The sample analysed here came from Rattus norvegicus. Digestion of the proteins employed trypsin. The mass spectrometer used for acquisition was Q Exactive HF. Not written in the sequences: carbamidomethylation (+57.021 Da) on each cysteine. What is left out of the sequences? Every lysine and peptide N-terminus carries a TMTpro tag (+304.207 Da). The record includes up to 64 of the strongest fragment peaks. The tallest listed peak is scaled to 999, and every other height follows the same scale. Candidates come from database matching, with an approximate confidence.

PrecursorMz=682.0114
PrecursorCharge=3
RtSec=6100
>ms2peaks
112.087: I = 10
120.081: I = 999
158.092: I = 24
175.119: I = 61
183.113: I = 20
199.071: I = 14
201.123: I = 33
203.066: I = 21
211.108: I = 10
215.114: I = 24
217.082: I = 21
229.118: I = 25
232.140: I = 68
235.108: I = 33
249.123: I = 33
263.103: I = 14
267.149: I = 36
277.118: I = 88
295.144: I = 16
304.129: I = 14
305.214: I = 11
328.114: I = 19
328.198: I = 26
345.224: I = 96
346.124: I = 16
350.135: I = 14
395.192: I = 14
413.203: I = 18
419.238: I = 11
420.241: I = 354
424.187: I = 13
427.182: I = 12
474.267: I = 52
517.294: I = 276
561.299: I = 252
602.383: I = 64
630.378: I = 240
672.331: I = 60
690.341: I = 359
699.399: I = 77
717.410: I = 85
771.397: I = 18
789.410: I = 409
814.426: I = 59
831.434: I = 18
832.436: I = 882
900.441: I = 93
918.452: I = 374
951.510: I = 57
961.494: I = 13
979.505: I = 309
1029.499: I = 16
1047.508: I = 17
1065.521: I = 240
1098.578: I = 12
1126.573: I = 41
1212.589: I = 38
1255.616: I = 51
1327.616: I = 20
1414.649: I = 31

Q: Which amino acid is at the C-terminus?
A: Arginine (R)

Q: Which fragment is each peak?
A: 112.087 [immonium R-NH3], 120.081 [immonium F], 158.092 [y1-NH3], 175.119 [y1], 183.113 [LS-H2O internal], 199.071 [ES-H2O internal], 201.123 [LS internal], 203.066 [SD internal], 211.108 [EV-H2O internal], 215.114 [y2-NH3], 217.082 [ES internal], 229.118 [EV internal], 232.140 [y2], 235.108 [DF-CO internal], 249.123 [FE-CO internal], 263.103 [DF internal], 267.149 [FF-CO internal], 277.118 [FE internal], 295.144 [FF internal], 305.214 [intact tag], 328.114 [ESE-H2O internal], 328.198 [y3-NH3], 345.224 [y3], 346.124 [ESE internal], 350.135 [SDF internal], 413.203 [PLSD internal], 420.241 [b1], 424.187 [FFE internal], 474.267 [y4], 517.294 [b2], 561.299 [y5], 602.383 [a3], 630.378 [b3], 672.331 [y6-H2O], 690.341 [y6], 699.399 [b4-H2O], 717.410 [b4], 771.397 [y7-H2O], 789.410 [y7], 814.426 [b5-H2O], 832.436 [b5], 900.441 [y8-H2O], 918.452 [y8], 951.510 [a6], 961.494 [b6-H2O], 979.505 [b6], 1047.508 [y9-H2O], 1065.521 [y9], 1098.578 [a7], 1126.573 [b7], 1212.589 [y10], 1255.616 [b8], 1327.616 [y11], 1414.649 [y12]

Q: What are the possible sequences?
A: DPLSDFFEVESELGR
Assignment confidence: 99%